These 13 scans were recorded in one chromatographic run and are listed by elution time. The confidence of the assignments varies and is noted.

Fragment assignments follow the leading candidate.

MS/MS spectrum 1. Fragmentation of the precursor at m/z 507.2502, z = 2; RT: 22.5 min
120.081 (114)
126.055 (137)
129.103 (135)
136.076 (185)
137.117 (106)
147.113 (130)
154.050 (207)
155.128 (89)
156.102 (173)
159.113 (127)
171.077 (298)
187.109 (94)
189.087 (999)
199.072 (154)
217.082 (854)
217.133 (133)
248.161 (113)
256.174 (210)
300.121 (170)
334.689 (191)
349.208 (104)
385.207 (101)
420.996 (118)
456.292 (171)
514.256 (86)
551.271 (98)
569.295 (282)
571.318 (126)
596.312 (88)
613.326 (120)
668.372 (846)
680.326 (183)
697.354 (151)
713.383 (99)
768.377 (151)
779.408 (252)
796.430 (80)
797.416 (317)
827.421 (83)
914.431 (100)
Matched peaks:
* 155.128 = y1
* 256.174 = y2
* 456.292 = y4
* 571.318 = y5
* 668.372 = y6
* 334.689 = y6 2+
* 797.416 = y7
* 217.082 = b2
* 137.117 = y1-H2O
* 779.408 = y7-H2O
* 199.072 = b2-H2O
* 189.087 = a2
* 300.121 = int. PDS
* 514.256 = int. PDSIT
Putative peptide: SEEPDSITK(+8.01)
How sure: confident, 99%
Precursor mass error: +5.4 ppm
Intensity explained: 56%
Bond coverage: 6 of 8
Measured neutral mass: 1012.486 Da

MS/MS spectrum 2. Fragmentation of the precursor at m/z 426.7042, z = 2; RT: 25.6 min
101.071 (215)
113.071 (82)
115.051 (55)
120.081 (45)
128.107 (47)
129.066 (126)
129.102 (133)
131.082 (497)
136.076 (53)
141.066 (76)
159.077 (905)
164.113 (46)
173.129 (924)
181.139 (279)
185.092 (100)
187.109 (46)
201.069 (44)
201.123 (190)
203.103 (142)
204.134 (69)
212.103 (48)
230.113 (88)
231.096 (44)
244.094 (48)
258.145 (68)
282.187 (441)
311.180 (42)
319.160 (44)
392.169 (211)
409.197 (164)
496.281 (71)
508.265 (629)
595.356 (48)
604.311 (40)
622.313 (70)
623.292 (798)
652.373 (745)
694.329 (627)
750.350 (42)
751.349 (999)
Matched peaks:
* 181.139 = y1
* 409.197 = y2
* 508.265 = y3
* 623.292 = y4
* 694.329 = y5
* 751.349 = y6
* 159.077 = b2
* 230.113 = b3
* 164.113 = y1-NH3
* 392.169 = y2-NH3
* 141.066 = b2-H2O
* 212.103 = b3-H2O
* 131.082 = a2
* 101.071 = int. GA-CO
* 129.066 = int. GA
* 244.094 = int. GAD
Putative peptide: TGADVC[+125.0477]R[+6.0201]
How sure: probable, 90%
Measured neutral mass: 851.394 Da

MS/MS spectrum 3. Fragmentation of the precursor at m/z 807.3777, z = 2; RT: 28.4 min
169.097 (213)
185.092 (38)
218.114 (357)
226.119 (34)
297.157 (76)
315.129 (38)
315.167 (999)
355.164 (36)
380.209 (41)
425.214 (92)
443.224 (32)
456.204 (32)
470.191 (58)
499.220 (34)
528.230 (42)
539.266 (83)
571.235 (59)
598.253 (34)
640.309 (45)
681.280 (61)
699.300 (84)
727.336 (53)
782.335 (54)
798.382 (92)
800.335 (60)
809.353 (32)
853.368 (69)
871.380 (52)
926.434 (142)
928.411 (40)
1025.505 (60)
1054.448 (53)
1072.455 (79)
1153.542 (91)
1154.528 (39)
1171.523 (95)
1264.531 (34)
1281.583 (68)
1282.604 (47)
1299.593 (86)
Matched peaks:
* 218.114 = y2
* 315.167 = y3
* 443.224 = y4
* 456.204 = b4
* 571.235 = b5
* 699.300 = b7
* 800.335 = b8
* 871.380 = b9
* 928.411 = b10
* 1072.455 = b12
* 1171.523 = b13
* 1299.593 = b14
* 297.157 = y3-H2O
* 425.214 = y4-H2O
* 1025.505 = y12-H2O
* 681.280 = b7-H2O
* 782.335 = b8-H2O
* 853.368 = b9-H2O
* 1054.448 = b12-H2O
* 1281.583 = b14-H2O
* 798.382 = precursor-H2O 2+
* 169.097 = int. PA
* 226.119 = int. PQ
* 355.164 = int. PQE
* 470.191 = int. PQEN(+0.98)
Putative peptide: TPQEN(+0.98)GATAGSGVQPAQ
How sure: probable, 95%
Precursor mass error: +4.9 ppm
Intensity explained: 79%
Bond coverage: 10 of 16
Measured neutral mass: 1612.741 Da

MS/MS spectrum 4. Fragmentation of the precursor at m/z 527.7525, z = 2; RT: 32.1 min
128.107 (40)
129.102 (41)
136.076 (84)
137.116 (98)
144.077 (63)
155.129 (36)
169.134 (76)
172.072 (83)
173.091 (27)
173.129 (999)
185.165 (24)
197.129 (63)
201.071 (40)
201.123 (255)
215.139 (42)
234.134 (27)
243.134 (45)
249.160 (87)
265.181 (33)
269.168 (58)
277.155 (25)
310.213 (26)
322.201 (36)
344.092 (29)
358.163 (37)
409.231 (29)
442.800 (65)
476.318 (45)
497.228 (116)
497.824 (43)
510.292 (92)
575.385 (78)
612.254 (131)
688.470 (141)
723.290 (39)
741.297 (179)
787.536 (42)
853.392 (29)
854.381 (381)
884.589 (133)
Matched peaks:
* 155.129 = y1
* 269.168 = y2
* 497.228 = y3
* 612.254 = y4
* 741.297 = y5
* 854.381 = y6
* 201.123 = b2
* 137.116 = y1-H2O
* 723.290 = y5-H2O
* 173.129 = a2
* 215.139 = int. IE-CO
* 243.134 = int. IE
* 344.092 = int. DC[+125.0477]
* 358.163 = int. IED
Putative peptide: TVIEDC[+125.0477]NK[+8.0142]
How sure: probable, 90%
Measured neutral mass: 1053.490 Da

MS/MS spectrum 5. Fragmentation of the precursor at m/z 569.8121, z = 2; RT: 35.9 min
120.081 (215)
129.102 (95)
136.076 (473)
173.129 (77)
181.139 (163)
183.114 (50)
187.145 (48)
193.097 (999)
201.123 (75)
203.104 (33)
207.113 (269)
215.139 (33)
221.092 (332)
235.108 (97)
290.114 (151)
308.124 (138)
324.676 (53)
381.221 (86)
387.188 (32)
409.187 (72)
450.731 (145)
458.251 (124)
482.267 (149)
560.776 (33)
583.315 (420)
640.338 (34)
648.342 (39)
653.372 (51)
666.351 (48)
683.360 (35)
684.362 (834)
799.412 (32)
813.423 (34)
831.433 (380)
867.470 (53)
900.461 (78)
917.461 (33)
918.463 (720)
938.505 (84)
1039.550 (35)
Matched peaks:
* 653.372 = y6
* 867.470 = y8
* 938.505 = y9
* 1039.550 = y10
* 201.123 = b2
* 387.188 = b4
* 183.114 = b2-H2O
* 173.129 = a2
Putative peptide: VTADVINAAEK(+8.01)
How sure: likely, 75%
Close rivals: something unlisted (unlikely, 25%)
Measured neutral mass: 1137.610 Da

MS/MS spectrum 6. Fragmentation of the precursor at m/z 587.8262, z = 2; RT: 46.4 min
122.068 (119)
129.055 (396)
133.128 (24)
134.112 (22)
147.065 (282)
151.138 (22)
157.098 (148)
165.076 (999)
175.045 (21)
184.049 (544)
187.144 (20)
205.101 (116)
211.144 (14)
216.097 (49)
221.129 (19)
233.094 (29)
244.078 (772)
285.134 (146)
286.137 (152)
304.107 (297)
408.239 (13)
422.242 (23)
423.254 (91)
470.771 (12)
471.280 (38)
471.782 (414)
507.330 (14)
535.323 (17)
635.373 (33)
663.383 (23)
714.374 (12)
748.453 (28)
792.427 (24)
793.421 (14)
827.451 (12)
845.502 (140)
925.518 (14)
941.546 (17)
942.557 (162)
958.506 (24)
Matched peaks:
* 151.138 = y1
* 408.239 = y3
* 635.373 = y5
* 748.453 = y6
* 845.502 = y7
* 423.254 = y7 2+
* 942.557 = y8
* 471.782 = y8 2+
* 233.094 = b2
* 133.128 = y1-H2O
* 134.112 = y1-NH3
* 925.518 = y8-NH3
* 205.101 = a2
* 422.242 = int. PPIN
* 535.323 = int. PPINL
* 663.383 = int. PPINLQ
Putative peptide: TMPPINLQEK(+4.03)
How sure: confident, 99%
Precursor mass error: +1.1 ppm
Intensity explained: 22%
Bond coverage: 6 of 9
Measured neutral mass: 1173.638 Da

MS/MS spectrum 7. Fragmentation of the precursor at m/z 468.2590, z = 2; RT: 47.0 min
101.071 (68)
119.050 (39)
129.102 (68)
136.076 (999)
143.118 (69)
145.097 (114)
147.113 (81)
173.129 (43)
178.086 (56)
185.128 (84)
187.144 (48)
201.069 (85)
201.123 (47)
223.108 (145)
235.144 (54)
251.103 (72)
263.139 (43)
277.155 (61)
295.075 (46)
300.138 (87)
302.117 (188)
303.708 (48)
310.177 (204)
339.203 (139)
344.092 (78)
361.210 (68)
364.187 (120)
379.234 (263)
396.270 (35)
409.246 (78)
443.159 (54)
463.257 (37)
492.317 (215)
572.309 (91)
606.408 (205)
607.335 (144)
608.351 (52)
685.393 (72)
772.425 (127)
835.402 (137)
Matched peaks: none made
Putative peptide: not identified
Measured neutral mass: 934.503 Da

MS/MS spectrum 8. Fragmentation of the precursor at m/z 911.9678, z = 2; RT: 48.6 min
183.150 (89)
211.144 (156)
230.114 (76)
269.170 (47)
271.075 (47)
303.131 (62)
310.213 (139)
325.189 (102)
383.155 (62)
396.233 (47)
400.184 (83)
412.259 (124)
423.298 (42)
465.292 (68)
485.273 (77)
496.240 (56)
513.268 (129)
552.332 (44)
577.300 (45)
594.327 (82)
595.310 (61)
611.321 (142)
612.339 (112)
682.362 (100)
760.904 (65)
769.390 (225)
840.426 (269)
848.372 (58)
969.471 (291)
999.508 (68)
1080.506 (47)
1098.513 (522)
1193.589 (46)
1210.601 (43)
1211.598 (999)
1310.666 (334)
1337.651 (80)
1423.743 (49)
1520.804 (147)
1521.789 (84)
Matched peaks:
* 325.189 = y3
* 396.233 = y4
* 611.321 = y6
* 682.362 = y7
* 769.390 = y8
* 840.426 = y9
* 969.471 = y10
* 1098.513 = y11
* 1211.598 = y12
* 1310.666 = y13
* 1423.743 = y14
* 1520.804 = y15
* 760.904 = y15 2+
* 303.131 = b3
* 400.184 = b4
* 513.268 = b5
* 612.339 = b6
* 1080.506 = y11-H2O
* 1193.589 = y12-H2O
* 383.155 = b4-NH3
* 496.240 = b5-NH3
* 594.327 = b6-H2O
* 595.310 = b6-NH3
* 485.273 = a5
* 183.150 = int. PL-CO
* 211.144 = int. PL
* 230.114 = int. ASA
* 310.213 = int. PLV
* 423.298 = int. PLVL
Putative peptide: TSNPLVLEEASASQAGSR(+6.02)
How sure: confident, 99%
Precursor mass error: +2.5 ppm
Intensity explained: 87%
Bond coverage: 12 of 17
Measured neutral mass: 1821.921 Da

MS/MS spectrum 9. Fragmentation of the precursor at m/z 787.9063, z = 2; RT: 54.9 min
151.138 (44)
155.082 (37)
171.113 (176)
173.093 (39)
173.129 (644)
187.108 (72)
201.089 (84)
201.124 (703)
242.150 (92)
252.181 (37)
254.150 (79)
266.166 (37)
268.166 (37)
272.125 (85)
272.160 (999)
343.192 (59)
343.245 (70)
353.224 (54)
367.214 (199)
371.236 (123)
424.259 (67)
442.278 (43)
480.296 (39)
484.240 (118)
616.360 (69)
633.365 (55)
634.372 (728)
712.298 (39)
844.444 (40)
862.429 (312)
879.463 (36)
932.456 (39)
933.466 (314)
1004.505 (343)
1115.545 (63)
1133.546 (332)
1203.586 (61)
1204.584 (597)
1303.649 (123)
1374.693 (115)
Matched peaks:
* 151.138 = y1
* 266.166 = y2
* 367.214 = y3
* 480.296 = y4
* 634.372 = y6
* 862.429 = y7
* 933.466 = y8
* 1004.505 = y9
* 1133.546 = y10
* 1204.584 = y11
* 1303.649 = y12
* 1374.693 = y13
* 201.124 = b2
* 272.160 = b3
* 616.360 = y6-H2O
* 1115.545 = y10-H2O
* 254.150 = b3-H2O
* 424.259 = b5-H2O
* 173.129 = a2
* 155.082 = int. PG
* 171.113 = int. AV
* 173.093 = int. AE-CO
* 201.089 = int. AE
* 242.150 = int. AVA
* 268.166 = int. PGI
* 272.125 = int. AEA
* 484.240 = int. PGITD
Putative peptide: SIAVAEAAC[+125.0477]PGITDK[+4.0251]
How sure: probable, 90%
Measured neutral mass: 1573.798 Da

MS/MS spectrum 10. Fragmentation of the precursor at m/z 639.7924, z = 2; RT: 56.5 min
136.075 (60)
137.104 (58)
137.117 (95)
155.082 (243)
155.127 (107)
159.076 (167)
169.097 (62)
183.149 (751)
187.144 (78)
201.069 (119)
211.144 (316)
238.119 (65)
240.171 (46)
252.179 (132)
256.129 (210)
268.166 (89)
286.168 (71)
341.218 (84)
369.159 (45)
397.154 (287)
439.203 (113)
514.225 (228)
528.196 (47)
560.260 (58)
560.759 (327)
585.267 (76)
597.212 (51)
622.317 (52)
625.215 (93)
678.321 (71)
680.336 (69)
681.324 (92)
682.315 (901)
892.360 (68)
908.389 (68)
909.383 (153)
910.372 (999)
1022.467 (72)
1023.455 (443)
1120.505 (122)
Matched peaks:
* 155.127 = y1
* 286.168 = y2
* 514.225 = y3
* 585.267 = y4
* 682.315 = y5
* 910.372 = y6
* 1023.455 = y7
* 1120.505 = y8
* 560.759 = y8 2+
* 159.076 = b2
* 256.129 = b3
* 137.117 = y1-H2O
* 238.119 = b3-H2O
* 155.082 = int. GP
* 169.097 = int. PA
* 183.149 = int. PL-CO
* 211.144 = int. PL
* 268.166 = int. GPL
* 397.154 = int. C[+125.0477]PA
* 439.203 = int. PLC[+125.0477]
* 528.196 = int. PAC[+125.0477]M
* 625.215 = int. C[+125.0477]PAC[+125.0477]
Putative peptide: TGPLC[+125.0477]PAC[+125.0477]MK[+8.0142]
How sure: probable, 90%
Measured neutral mass: 1277.570 Da

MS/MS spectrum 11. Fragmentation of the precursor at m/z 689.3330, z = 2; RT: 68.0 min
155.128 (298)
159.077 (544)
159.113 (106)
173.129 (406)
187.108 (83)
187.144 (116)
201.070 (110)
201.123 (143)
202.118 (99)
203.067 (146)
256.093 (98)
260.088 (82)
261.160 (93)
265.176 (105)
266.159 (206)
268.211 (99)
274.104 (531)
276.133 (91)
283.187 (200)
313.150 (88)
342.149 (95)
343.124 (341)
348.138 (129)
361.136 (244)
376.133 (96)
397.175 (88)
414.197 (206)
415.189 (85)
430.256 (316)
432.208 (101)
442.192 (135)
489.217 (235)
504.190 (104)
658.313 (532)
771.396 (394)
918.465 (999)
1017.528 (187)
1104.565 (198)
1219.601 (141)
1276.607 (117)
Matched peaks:
* 155.128 = y1
* 283.187 = y2
* 430.256 = y3
* 658.313 = y4
* 771.396 = y5
* 918.465 = y6
* 1017.528 = y7
* 1104.565 = y8
* 1219.601 = y9
* 1276.607 = y10
* 159.077 = b2
* 274.104 = b3
* 361.136 = b4
* 265.176 = y2-H2O
* 266.159 = y2-NH3
* 256.093 = b3-H2O
* 343.124 = b4-H2O
* 442.192 = b5-H2O
* 159.113 = int. SV-CO
* 187.108 = int. SV
* 203.067 = int. DS
* 260.088 = int. GDS
* 261.160 = int. FL
* 276.133 = int. FQ
* 342.149 = int. LC[+125.0477]
* 348.138 = int. C[+125.0477]F-CO
* 376.133 = int. C[+125.0477]F
* 489.217 = int. FLC[+125.0477]
* 504.190 = int. C[+125.0477]FQ
Putative peptide: TGDSVFLC[+125.0477]FQK[+8.0142]
How sure: probable, 90%
Measured neutral mass: 1376.651 Da

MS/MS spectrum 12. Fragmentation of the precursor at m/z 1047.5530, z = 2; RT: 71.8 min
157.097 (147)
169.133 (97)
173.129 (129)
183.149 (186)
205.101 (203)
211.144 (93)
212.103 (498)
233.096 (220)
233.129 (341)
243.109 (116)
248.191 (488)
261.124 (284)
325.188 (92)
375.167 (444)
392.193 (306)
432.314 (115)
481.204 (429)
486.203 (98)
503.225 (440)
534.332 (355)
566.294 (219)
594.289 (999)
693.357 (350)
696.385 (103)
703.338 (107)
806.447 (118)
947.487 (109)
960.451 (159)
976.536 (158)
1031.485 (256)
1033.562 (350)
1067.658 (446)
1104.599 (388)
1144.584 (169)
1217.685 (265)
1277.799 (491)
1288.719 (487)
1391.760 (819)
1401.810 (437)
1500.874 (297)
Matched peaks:
* 248.191 = y2
* 432.314 = y4
* 1391.760 = y12
* 696.385 = y12 2+
* 947.487 = y16 2+
* 703.338 = b6
* 173.129 = a2
Putative peptide: SLPYNQPGTC[+125.0477]YTLVALPK[+4.0251]
How sure: unlikely, 30%
Close rivals: something unlisted (likely, 70%)
Measured neutral mass: 2093.091 Da

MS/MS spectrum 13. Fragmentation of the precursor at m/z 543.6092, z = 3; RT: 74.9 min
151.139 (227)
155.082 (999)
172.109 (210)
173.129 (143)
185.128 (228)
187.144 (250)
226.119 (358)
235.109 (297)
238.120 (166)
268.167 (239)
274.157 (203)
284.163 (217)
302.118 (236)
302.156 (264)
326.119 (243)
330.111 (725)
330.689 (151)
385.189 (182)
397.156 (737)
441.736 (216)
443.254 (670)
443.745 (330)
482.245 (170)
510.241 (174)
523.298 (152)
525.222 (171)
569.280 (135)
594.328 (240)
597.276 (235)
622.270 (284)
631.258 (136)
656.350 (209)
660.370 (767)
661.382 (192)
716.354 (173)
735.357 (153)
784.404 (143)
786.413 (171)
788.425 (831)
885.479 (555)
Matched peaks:
* 151.139 = y1
* 660.370 = y5
* 330.689 = y5 2+
* 788.425 = y7
* 885.479 = y8
* 330.111 = b2
* 597.276 = b5
* 302.118 = a2
* 569.280 = a5
* 226.119 = int. PGA
* 268.167 = int. LPG
* 397.156 = int. APC[+125.0477]
* 510.241 = int. PC[+125.0477]AI
* 622.270 = int. PGAPC[+125.0477]A
Putative peptide: TC[+125.0477]LPGFPGAPC[+125.0477]AIK[+4.0251]
How sure: probable, 85%
Close rivals: something unlisted (unlikely, 15%)
Measured neutral mass: 1627.806 Da

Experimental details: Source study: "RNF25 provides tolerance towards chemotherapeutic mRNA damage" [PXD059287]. Species: Homo sapiens. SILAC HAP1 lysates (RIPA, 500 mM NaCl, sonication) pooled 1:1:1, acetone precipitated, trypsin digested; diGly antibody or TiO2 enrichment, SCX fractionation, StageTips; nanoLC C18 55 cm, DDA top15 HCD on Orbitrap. For digestion, trypsin was used. Spectra were recorded on Q Exactive Plus using HCD fragmentation.